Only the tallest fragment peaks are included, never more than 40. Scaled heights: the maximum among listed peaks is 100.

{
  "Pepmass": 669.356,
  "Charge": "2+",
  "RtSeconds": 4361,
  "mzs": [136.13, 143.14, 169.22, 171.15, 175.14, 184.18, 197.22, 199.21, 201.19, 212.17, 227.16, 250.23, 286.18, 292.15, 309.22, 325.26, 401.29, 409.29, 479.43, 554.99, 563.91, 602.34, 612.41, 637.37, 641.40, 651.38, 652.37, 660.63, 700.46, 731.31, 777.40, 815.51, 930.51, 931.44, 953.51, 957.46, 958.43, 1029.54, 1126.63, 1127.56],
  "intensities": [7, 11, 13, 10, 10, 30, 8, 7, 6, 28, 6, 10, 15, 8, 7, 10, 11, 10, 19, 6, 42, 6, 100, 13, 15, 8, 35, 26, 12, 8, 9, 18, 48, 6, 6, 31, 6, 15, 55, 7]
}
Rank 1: NPPVN(+0.98)DLADIIR
P(correct): 0.99
Other possibilities: -
Mods: deamidation on N5
Chemical formula: C58H96N16O20
Calculated monoisotopic mass: 1336.6987 Da
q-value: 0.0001
Precursor neutral mass: 1336.697 Da
Stretches of unproven order: L7-D9
Explained peaks:
- 175.14: y1
- 184.18: a2
- 212.17: b2
- 292.15: b3-17
- 309.22: b3
- 401.29: y3
- 554.99: y10-18^2+
- 563.91: y10^2+
- 612.41: y11^2+
- 660.63: parent-18^2+
- 700.46: y6
- 815.51: y7
- 930.51: y8
- 931.44: y8 isotope
- 1029.54: y9
- 1126.63: y10
- 1127.56: y10 isotope

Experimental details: The sample: organism: Salmonella enterica serovar Typhimurium; material: cells; medium: M9CA medium with glucose. The peptides result from digestion with trypsin. The mass spectrometer was Orbitrap Fusion Lumos. Fragment masses are of low resolution, good to about 0.5 m/z.